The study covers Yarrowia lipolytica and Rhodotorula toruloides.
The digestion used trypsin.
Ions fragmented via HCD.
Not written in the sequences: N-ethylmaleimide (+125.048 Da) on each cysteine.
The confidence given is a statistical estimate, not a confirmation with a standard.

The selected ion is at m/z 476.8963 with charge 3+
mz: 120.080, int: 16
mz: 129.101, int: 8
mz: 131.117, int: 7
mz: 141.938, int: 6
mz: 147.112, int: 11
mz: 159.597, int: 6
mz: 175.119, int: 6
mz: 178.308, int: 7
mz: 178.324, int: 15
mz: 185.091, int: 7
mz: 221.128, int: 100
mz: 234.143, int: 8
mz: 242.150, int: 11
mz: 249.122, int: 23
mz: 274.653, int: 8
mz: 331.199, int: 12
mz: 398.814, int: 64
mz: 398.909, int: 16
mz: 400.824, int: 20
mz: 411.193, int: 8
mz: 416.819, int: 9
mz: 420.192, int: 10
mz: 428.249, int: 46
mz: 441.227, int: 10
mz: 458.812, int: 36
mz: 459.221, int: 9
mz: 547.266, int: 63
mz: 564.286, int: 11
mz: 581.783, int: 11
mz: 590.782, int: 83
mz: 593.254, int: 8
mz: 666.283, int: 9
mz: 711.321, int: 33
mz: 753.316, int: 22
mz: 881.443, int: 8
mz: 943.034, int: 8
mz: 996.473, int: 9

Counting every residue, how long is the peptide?
Length: 14 residues.

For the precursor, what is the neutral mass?
Take the m/z, subtract 1.00728, multiply what remains by 3, and you get 1427.667 Da.

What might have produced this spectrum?
1. TFSPDSSAHAPPSK [0.99]

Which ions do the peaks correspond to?
  221.128 a2
  590.782 y12++
  547.266 y11++
  428.249 y4
  249.122 b2
  120.080 Imm-F
  331.199 y3
  147.112 y1
  581.783 y12-H2O++
  441.227 y9++
  996.473 y10
  129.101 y1-H2O
  234.143 y2
  881.443 y9
  185.091 internal SP

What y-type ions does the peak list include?
y1, y2, y3, y4, y9, y10, y11 and y12.